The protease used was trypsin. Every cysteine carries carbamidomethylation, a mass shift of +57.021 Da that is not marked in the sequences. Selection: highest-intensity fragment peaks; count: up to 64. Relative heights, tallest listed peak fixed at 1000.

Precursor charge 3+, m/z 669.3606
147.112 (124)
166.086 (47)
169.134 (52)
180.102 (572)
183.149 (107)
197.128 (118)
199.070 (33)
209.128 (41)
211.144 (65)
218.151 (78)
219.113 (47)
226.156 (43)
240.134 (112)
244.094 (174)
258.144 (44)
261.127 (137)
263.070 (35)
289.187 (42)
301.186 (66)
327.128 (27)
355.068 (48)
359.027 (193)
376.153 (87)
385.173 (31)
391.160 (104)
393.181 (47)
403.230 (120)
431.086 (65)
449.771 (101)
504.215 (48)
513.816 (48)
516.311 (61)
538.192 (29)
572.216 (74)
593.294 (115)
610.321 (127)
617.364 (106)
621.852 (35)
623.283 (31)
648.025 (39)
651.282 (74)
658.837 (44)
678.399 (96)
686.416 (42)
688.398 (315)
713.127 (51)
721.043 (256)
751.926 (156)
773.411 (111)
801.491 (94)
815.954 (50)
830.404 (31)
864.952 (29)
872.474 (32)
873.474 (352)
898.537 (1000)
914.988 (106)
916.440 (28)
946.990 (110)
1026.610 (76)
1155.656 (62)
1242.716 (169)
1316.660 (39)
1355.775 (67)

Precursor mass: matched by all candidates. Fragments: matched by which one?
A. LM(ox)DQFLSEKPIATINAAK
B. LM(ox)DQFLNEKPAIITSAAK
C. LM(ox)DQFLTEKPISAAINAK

Selected: A, LM(ox)DQFLSEKPIATINAAK.

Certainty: 99%
Peak assignments:
| m/z | ion |
|---|---|
| 147.112 | y1 |
| 218.151 | y2 |
| 289.187 | y3 |
| 403.230 | y4 |
| 516.311 | y5 |
| 617.364 | y6 |
| 688.398 | y7 |
| 801.491 | y8 |
| 898.537 | y9 |
| 449.771 | y9 2+ |
| 513.816 | y10 2+ |
| 1155.656 | y11 |
| 1242.716 | y12 |
| 621.852 | y12 2+ |
| 1355.775 | y13 |
| 678.399 | y13 2+ |
| 751.926 | y14 2+ |
| 815.954 | y15 2+ |
| 873.474 | y16 2+ |
| 946.990 | y17 2+ |
| 261.127 | b2 |
| 376.153 | b3 |
| 504.215 | b4 |
| 651.282 | b5 |
| 864.952 | y16-NH3 2+ |
| 914.988 | y17-CH4SO 2+ |
| 197.128 | b2-CH4SO |
| 916.440 | b8-CH4SO |
| 623.283 | a5 |
| 648.025 | prec-CH4SO 3+ |
| 183.149 | PI-CO internal |
| 211.144 | PI internal |
| 226.156 | KP internal |
| 240.134 | EK-H2O internal |
| 244.094 | DQ internal |
| 258.144 | EK internal |
| 263.070 | M(ox)D internal |
| 391.160 | DQF internal |
| 538.192 | M(ox)DQF internal |